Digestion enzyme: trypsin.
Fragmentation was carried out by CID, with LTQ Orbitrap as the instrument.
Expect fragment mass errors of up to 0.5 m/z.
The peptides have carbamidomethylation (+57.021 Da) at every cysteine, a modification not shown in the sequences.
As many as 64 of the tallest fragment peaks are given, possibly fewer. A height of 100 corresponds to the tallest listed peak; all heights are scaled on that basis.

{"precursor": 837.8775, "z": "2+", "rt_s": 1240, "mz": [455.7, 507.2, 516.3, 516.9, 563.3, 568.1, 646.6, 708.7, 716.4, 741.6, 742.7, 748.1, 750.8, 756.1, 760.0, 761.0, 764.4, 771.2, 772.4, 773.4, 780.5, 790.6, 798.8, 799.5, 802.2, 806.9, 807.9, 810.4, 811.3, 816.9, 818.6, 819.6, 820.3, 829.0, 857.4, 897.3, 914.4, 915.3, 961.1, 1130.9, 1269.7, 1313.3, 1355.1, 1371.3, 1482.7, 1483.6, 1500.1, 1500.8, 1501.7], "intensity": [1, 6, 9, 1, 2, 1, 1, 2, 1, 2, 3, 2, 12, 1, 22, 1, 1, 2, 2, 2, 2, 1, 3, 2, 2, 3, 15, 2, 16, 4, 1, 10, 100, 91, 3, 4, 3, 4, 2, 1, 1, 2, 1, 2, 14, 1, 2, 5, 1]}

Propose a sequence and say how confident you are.
YYAMDRDNRWER - 99%

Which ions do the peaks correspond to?
507.2 y7-H2O²⁺, 516.3 y7²⁺, 750.8 b11²⁺, 829.0 p-H2O²⁺, 857.4 y6-H2O, 897.3 b7-H2O, 915.3 b7, 1482.7 b11-H2O, 1500.8 b11, 1501.7 b11 iso1

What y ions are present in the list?
y7.

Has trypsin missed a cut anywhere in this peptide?
Cleavage did not occur after R6 and R9; the total is 2.

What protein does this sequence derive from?
2,3-bisphosphoglycerate-independent phosphoglycerate mutase (gpmI, A0A2T5IN72), residues 186 to 197.

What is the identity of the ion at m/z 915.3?
m/z 915.3 is b7: the first 7 residues (YYAMDRD), charge 1+.